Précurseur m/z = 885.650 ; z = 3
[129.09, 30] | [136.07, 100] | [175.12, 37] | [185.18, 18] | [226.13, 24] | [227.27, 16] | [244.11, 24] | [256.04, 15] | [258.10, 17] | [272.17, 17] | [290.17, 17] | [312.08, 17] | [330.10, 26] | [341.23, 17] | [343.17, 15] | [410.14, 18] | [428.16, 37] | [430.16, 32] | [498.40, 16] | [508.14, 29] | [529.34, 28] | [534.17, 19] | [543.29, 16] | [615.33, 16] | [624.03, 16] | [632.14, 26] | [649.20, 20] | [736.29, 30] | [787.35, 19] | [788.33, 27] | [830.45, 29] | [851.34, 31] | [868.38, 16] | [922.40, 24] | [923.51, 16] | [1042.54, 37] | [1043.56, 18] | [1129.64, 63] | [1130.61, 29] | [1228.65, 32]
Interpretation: not identified
Measured neutral mass: 2653.928 Da

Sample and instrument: Sample origin: Mus musculus. Data were collected on Orbitrap Fusion Lumos. The fragment scans are low resolution (about ±0.5 m/z).